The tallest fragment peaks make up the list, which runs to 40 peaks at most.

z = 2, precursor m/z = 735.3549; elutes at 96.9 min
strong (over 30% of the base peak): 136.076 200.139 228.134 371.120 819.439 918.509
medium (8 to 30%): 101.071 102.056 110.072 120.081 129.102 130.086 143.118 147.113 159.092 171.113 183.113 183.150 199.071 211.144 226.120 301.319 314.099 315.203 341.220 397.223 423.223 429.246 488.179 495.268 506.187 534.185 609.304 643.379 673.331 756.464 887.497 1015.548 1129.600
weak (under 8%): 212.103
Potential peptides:
#1 ESDGYVPLWFEK 0.90
Modified residues: none; Theoretical neutral mass: 1468.6874 Da; Matched intensity: 49%; Observed mass: 1468.695 Da
Peak annotations:
147.113,y_1
423.223,y_3
609.304,y_4
819.439,y_6
918.509,y_7
129.102,y_1-H2O
130.086,y_1-NH3
199.071,b_2-H2O
314.099,b_3-H2O
371.120,b_4-H2O
534.185,b_5-H2O
102.056,a_1
183.150,PL-CO internal
211.144,PL internal
397.223,PLW internal
673.331,PLWFE internal
120.081,immonium F
136.076,immonium Y
159.092,immonium W
Apparently also in the isolation window: NLINQMLTINPAK (2+), giving b_2 228.134, y_3 315.203, b_3 341.220, y_4 429.246, y_6 643.379, y_7 756.464, y_8 887.497, y_10 1129.600

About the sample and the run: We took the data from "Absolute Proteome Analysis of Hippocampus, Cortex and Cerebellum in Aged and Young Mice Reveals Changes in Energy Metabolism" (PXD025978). The sample analysed here came from Mus musculus. The protein sample was treated with trypsin for digestion. The mass spectrometer used was Q Exactive HF, with HCD as the fragmentation method.